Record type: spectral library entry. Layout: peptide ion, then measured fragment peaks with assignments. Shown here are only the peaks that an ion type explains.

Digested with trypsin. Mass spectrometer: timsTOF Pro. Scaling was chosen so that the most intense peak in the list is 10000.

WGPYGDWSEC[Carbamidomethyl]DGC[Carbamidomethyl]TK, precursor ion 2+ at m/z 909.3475
<peak mz="231.134" i="169"/> [y2-NH3]
<peak mz="244.111" i="419"/> [b2]
<peak mz="341.164" i="187"/> [b3]
<peak mz="375.170" i="392"/> [GPYG internal]
<peak mz="433.170" i="165"/> [PYGD internal]
<peak mz="465.208" i="633"/> [y4]
<peak mz="562.235" i="143"/> [y5-H2O]
<peak mz="580.241" i="464"/> [y5]
<peak mz="658.252" i="183"/> [b6-H2O]
<peak mz="676.270" i="441"/> [b6]
<peak mz="740.271" i="345"/> [y6]
<peak mz="779.270" i="271"/> [y13-NH3²⁺]
<peak mz="787.797" i="2455"/> [y13²⁺]
<peak mz="788.298" i="2942"/> [y13²⁺ 13C]
<peak mz="851.296" i="118"/> [y7-H2O]
<peak mz="956.351" i="547"/> [y8]
<peak mz="1142.432" i="221"/> [y9]
<peak mz="1143.438" i="248"/> [y9 13C]
<peak mz="1257.445" i="171"/> [y10]
<peak mz="1631.605" i="1593"/> [y14]
<peak mz="1817.687" i="10000"/> [p]
Posterior probability: 0.99